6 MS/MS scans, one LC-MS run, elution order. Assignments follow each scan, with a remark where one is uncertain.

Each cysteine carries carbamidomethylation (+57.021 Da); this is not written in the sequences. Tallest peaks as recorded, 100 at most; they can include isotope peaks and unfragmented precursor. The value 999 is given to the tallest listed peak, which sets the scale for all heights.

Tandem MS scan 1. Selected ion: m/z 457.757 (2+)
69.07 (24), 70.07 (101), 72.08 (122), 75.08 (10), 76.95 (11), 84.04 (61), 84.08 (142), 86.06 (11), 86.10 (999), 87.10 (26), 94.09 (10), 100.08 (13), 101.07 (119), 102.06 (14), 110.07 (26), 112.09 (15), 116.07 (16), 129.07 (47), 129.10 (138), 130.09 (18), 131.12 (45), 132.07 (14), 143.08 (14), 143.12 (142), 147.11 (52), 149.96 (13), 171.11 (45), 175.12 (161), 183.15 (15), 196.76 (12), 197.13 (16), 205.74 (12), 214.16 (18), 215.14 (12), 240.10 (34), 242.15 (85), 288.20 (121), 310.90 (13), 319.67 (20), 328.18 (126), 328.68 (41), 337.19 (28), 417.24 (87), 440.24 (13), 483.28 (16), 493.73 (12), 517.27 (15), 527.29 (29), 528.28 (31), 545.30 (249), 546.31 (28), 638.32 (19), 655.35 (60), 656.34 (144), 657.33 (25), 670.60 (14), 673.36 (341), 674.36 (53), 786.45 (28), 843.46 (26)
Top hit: AGIQQEIR [0.99]
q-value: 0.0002
Organism: Anaerostipes caccae
Assignments:
- imm(E-H2O), 84.04
- imm(L/I), 86.10
- imm(L/I) iso1, 87.10
- a2, 101.07
- imm(E), 102.06
- imm(R-NH3), 112.09
- b2, 129.07
- internal-GI-CO, 143.12
- internal-GI, 171.11
- y1, 175.12
- a3, 214.16
- b3, 242.15
- y2, 288.20
- y5-H2O 2+, 328.18
- y5 2+, 337.19
- y3, 417.24
- y4-H2O, 527.29
- y4-NH3, 528.28
- y4, 545.30
- y4 iso1, 546.31
- y5-H2O, 655.35
- y5-NH3, 656.34
- y5, 673.36
- y5 iso1, 674.36
- y6, 786.45
- y7, 843.46

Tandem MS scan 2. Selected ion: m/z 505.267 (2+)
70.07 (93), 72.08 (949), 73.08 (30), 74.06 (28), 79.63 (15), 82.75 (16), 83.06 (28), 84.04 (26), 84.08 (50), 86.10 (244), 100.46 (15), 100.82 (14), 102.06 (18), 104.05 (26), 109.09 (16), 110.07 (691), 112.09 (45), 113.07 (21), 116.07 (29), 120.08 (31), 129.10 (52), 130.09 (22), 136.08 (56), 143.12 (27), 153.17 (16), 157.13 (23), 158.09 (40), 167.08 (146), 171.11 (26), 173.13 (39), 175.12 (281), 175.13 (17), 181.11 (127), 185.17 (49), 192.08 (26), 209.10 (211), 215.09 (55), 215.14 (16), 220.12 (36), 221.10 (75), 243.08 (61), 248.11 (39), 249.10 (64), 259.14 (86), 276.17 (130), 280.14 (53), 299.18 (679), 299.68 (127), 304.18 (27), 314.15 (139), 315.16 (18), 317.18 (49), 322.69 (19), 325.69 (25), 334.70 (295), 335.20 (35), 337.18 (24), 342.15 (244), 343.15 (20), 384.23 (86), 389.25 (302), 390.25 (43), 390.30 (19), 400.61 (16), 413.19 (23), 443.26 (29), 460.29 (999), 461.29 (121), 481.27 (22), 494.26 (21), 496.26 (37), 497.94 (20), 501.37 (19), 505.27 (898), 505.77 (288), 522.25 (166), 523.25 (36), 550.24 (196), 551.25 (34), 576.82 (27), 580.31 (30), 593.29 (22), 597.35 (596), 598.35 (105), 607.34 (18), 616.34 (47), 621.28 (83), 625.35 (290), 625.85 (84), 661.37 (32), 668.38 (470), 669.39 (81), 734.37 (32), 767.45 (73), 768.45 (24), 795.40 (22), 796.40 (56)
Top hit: (pyro)-QMVAHALTR [0.99]
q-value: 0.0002
Organism: Anaerostipes caccae
Assignments:
- imm(V), 72.08
- imm(V) iso1, 73.08
- imm(T), 74.06
- a1, 84.04
- imm(L/I), 86.10
- imm(M), 104.05
- imm(H), 110.07
- imm(R-NH3), 112.09
- internal-VA-CO, 143.12
- y1-NH3, 158.09
- internal-VA, 171.11
- y1, 175.12
- internal-AH-CO, 181.11
- internal-AH, 209.10
- a2, 215.09
- b2, 243.08
- y2-NH3, 259.14
- y2, 276.17
- internal-AHA, 280.14
- y5 2+, 299.18
- y5 2+ iso1, 299.68
- a3, 314.15
- a3 iso1, 315.16
- y6-H2O 2+, 325.69
- y6 2+, 334.70
- y6 2+ iso1, 335.20
- b3, 342.15
- b3 iso1, 343.15
- y7 2+, 384.23
- y3, 389.25
- y3 iso1, 390.25
- b4, 413.19
- y4-NH3, 443.26
- y4, 460.29
- y4 iso1, 461.29
- prec-H2O 2+, 496.26
- prec 2+, 505.27
- prec 2+ iso1, 505.77
- a5, 522.25
- a5 iso1, 523.25
- b5, 550.24
- b5 iso1, 551.25
- y5-NH3, 580.31
- a6, 593.29
- y5, 597.35
- y5 iso1, 598.35
- b6, 621.28
- y6, 668.38
- y6 iso1, 669.39
- b7, 734.37
- y7, 767.45
- y7 iso1, 768.45

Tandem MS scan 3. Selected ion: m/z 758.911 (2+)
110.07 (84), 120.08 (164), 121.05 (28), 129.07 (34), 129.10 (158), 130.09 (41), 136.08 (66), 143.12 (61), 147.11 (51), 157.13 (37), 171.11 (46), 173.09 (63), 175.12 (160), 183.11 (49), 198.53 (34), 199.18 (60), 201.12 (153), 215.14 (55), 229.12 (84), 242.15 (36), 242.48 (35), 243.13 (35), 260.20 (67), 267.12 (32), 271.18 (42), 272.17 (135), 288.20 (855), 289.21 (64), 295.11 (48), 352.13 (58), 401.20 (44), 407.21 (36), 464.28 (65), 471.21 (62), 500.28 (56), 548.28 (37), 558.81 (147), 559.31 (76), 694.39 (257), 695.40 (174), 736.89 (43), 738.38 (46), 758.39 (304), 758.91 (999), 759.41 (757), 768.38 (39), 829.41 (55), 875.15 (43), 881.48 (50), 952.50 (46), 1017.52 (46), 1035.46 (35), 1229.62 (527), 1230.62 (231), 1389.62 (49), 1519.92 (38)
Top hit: ATIDFALERPDLR [0.99]
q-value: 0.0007
Organism: Anaerostipes caccae
Assignments:
- imm(F), 120.08
- b2, 173.09
- y1, 175.12
- internal-ID-CO, 201.12
- internal-TI, 215.14
- internal-ID, 229.12
- internal-LE, 243.13
- y2-NH3, 271.18
- y2, 288.20
- y2 iso1, 289.21
- b4, 401.20
- y4, 500.28
- b5, 548.28
- y9 2+, 558.81
- y9 2+ iso1, 559.31
- prec 2+, 758.91
- prec 2+ iso1, 759.41
- y6-NH3, 768.38
- y7-NH3, 881.48
- y8-NH3, 952.50
- b9, 1017.52
- b11, 1229.62
- b11 iso1, 1230.62

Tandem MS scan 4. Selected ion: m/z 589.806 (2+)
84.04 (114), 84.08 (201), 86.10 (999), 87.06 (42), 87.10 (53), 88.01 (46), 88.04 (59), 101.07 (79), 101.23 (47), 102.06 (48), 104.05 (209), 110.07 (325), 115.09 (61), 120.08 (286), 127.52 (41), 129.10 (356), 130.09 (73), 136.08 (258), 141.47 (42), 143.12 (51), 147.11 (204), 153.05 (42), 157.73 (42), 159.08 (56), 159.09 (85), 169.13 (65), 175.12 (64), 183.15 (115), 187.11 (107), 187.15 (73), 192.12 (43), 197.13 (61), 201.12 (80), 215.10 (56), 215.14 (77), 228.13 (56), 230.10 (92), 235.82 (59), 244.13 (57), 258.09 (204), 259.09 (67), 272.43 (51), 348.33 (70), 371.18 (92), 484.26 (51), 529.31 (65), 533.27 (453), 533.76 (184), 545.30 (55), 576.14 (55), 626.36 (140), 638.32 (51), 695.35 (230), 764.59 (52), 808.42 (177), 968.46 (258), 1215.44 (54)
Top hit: IPCIGFGTWK [0.99]
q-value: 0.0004
Organism: Anaerostipes caccae
Assignments:
- imm(K-NH3), 84.08
- imm(L/I), 86.10
- imm(L/I) iso1, 87.10
- imm(F), 120.08
- y1-H2O, 129.10
- y1-NH3, 130.09
- y1, 147.11
- imm(W), 159.09
- a2, 183.15
- internal-PC-CO, 230.10
- internal-PC, 258.09
- internal-PC iso1, 259.09
- b3, 371.18
- b4, 484.26
- y9 2+, 533.27
- y9 2+ iso1, 533.76
- y5, 638.32
- y6, 695.35
- y7, 808.42
- y8, 968.46

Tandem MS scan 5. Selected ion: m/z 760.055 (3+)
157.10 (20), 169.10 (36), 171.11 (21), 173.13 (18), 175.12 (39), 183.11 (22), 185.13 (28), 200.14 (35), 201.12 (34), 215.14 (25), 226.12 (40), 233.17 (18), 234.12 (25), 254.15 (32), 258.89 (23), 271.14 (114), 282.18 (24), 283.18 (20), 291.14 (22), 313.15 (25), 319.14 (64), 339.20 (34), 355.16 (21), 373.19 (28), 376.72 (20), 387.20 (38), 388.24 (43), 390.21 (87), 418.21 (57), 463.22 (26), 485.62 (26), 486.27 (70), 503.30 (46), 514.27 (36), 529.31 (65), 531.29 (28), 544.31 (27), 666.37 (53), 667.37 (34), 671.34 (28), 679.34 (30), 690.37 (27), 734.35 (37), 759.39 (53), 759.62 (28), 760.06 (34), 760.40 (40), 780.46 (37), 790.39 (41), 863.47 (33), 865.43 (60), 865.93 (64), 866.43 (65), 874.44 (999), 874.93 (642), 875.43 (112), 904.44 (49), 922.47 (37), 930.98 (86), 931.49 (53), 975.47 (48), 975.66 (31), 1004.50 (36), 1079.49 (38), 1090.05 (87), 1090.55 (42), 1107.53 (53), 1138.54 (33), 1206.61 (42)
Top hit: VGNFIPAISLEGFEEATDGRR [0.90]
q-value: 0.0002
Organism: Pseudoramibacter alactolyticus
Assignments:
- b2, 157.10
- internal-PA, 169.10
- internal-IS-CO, 173.13
- y1, 175.12
- internal-IS-H2O, 183.11
- internal-AI, 185.13
- internal-IS, 201.12
- b3, 271.14
- internal-IPA, 282.18
- internal-GNF, 319.14
- y3, 388.24
- a4, 390.21
- b4, 418.21
- a5, 503.30
- b5-NH3, 514.27
- b5, 531.29
- prec 3+, 760.06
- y14 2+, 790.39
- y16-H2O 2+, 865.43
- y16-H2O 2+ iso1, 865.93
- y16-H2O 2+ iso2, 866.43
- y16 2+, 874.44
- y16 2+ iso1, 874.93
- y16 2+ iso2, 875.43
- y17-NH3 2+, 922.47
- y17 2+, 930.98
- y18 2+, 1004.50
- y20 2+, 1090.05
- y20 2+ iso1, 1090.55

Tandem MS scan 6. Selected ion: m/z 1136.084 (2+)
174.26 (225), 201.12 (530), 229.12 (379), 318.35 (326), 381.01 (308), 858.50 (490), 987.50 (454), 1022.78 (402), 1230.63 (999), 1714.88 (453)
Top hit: DIISQGAENLGWELNELLEK [0.60]
Assignments:
- a2, 201.12
- b2, 229.12
- y7, 858.50
- y10, 1230.63
- y15, 1714.88

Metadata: The study covers Anaerostipes caccae and Pseudoramibacter alactolyticus. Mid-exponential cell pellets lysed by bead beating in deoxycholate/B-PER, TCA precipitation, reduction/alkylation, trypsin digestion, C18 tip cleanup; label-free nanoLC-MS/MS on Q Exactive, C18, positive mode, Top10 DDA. Experimental condition: material: cells; time: mid-exponential phase. The proteins were cleaved with trypsin. Acquisition details: instrument Q Exactive, fragmentation HCD.